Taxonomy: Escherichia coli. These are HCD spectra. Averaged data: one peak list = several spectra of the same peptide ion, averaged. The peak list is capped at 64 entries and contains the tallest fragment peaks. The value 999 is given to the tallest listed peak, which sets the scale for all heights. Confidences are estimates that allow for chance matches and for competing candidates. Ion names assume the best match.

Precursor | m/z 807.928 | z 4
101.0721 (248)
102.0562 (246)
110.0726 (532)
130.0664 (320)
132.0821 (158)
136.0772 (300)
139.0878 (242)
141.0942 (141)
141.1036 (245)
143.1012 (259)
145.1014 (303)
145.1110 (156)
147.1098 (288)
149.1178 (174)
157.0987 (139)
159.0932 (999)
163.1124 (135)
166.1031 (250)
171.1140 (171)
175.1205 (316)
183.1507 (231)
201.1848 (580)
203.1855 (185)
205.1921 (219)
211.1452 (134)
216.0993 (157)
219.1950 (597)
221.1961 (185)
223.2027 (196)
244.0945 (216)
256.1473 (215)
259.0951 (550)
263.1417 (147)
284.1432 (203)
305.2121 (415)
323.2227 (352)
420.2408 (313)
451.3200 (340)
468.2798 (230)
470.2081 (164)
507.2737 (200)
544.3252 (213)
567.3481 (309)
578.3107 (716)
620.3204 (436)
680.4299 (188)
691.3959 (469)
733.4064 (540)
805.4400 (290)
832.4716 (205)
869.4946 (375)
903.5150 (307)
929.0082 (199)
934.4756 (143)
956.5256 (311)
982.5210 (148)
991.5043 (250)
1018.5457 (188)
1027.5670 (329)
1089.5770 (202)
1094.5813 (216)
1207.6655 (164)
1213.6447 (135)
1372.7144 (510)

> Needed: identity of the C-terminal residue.
F, that is, phenylalanine.

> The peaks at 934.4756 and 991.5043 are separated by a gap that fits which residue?
The step is 57.0287; glycine (G) has residue mass 57.0215 and matches it.

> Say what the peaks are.
y_2 at 263.1417, y_5 at 620.3204, y_6 at 733.4064, y_7 at 832.4716, y_8 at 903.5150, y_9 at 1018.5457, y_10 at 1089.5770, y_12 at 1372.7144, b_1 at 420.2408, b_2 at 507.2737, b_3 at 578.3107, b_4 at 691.3959, b_5 at 805.4400, b_6 at 934.4756, b_7 at 991.5043, b_12(2+) at 929.0082, int. PWAD at 470.2081, imm. E at 102.0562, imm. W at 159.0932, whole tag at 305.2121

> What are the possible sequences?
* (itraq8)-DSAINEGFNTAK(itraq8)PWADAVISNRPF | very strong, 99%

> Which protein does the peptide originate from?
Putative acyl-CoA thioester hydrolase YbhC (ybhC, P46130), residues 361 to 384.

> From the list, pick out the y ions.
y2, y5, y6, y7, y8, y9, y10 and y12.